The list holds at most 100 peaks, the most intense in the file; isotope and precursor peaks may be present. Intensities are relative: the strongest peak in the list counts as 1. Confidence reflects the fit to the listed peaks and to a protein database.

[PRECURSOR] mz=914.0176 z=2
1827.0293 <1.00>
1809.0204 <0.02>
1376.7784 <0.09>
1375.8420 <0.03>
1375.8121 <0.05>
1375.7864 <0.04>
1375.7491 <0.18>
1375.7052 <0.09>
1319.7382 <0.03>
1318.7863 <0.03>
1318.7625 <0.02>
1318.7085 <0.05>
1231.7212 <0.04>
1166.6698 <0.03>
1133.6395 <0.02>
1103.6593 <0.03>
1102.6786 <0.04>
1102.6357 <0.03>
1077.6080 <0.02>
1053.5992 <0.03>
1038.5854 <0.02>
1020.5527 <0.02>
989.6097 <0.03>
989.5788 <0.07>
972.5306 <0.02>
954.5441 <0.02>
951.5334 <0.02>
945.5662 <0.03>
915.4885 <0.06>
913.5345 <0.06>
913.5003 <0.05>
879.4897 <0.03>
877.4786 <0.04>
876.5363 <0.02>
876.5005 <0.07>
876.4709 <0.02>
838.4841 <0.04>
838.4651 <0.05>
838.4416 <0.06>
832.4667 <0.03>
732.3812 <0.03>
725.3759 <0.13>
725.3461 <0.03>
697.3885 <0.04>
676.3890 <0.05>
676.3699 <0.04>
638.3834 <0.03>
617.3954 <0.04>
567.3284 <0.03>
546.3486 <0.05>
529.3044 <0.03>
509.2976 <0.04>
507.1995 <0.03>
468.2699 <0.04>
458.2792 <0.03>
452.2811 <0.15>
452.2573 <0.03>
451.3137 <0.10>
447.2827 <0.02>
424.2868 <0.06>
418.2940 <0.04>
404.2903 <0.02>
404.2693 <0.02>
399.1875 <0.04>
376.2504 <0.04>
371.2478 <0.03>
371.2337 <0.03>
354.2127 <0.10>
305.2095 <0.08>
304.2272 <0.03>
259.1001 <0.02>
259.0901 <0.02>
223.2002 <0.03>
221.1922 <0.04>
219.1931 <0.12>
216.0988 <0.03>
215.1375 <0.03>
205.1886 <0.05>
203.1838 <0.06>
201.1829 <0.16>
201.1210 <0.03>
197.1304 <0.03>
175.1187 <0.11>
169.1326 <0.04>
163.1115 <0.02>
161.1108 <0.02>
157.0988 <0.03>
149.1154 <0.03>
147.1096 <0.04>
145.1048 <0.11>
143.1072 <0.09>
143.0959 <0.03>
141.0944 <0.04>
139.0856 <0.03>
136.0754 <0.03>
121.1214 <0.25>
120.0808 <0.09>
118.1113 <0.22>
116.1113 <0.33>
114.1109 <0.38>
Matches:
1) [iTRAQ8plex]-FGSEIISIFASPVR [99%]
PTMs: an iTRAQ 8-plex tag on the N-terminus
Formula: C78[13C]7H135N20[15N]O23
Precursor error: -2.1 ppm
Explained intensity: 52%
Cleavages seen: 12 of 13
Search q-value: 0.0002
Protein's organism: Felis catus
Precursor neutral mass: 1826.021 Da
Assigned peaks: 1827.0293 is parent, 114.1109 is reporter ion, 116.1113 is reporter ion, 121.1214 is reporter ion, 118.1113 is reporter ion, 1375.7491 is y13, 452.2811 is b1, 725.3759 is b4, 175.1187 is y1, 354.2127 is y3-NH3, 876.5005 is y8, 989.5788 is y9, 424.2868 is a1, 838.4651 is b5, 676.3699 is y6, 509.2976 is b2, 1102.6786 is y10, 1231.7212 is y11, 529.3044 is y5, 371.2337 is y3, 458.2792 is y4, 1318.7625 is y12, 1038.5854 is b7, 951.5334 is b6, 1020.5527 is b7-H2O, 1133.6395 is b8-H2O

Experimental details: Sample organism: Felis catus. Digestion of the proteins employed trypsin. Acquisition instrument: TripleTOF 5600.